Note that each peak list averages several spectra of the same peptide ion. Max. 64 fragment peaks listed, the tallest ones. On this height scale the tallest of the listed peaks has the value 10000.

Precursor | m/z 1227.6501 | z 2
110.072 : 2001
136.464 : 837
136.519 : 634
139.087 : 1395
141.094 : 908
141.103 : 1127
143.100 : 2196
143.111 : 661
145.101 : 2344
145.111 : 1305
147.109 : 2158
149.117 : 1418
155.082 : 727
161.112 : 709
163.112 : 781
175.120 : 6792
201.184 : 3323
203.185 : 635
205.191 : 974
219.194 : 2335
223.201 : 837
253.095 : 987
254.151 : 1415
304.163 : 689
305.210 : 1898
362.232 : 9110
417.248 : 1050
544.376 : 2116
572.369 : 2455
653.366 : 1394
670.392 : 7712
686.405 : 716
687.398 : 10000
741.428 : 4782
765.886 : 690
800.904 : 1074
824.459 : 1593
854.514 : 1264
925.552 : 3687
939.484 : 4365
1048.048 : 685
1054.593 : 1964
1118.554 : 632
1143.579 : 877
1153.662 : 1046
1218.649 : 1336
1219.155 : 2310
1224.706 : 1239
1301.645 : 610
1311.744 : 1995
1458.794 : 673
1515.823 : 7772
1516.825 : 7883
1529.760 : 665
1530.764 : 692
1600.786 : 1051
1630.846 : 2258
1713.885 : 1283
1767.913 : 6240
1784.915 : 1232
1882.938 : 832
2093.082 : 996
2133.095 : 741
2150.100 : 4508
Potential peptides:
1. [+304.2054]-GPLDHDGFSAVEAIAPGVIER	99%
Monoisotopic mass: 2453.2857 Da | Explained intensity: 77% | Backbone bonds with an ion: 17 of 20 | From protein: ATP synthase subunit alpha (atpA, P0ABB0) | Location: 119-139 | Residues the ladder does not order: P2-L3, P16-V18
Explained peaks: 687.398 = b4, 362.232 = b1, 1516.825 = y15 isotope, 1515.823 = y15, 670.392 = y6, 175.120 = y1, 1767.913 = y17, 741.428 = y7, 939.484 = b6, 925.552 = y9, 572.369 = b3, 1219.155 = prec-NH3++, 1630.846 = y16, 544.376 = a3, 110.072 = imm H, 1311.744 = y13, 1054.593 = y10, 305.210 = whole tag, 824.459 = b5, 254.151 = int. PGV, 653.366 = y6-NH3, 1218.649 = prec-H2O++, 1713.885 = b14, 854.514 = y8, 1224.706 = y12, 1784.915 = b15, 800.904 = b13++, 1600.786 = b13, 417.248 = y3, 1153.662 = y11, 2093.082 = y20, 253.095 = int. DH, 1143.579 = b8, 1882.938 = y18, 155.082 = int. PG, 1530.764 = b12 isotope, 304.163 = y2, 1458.794 = y14, 1529.760 = b12, 1301.645 = b10

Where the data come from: The sample under study is from Escherichia coli. MS/MS fragmentation: HCD.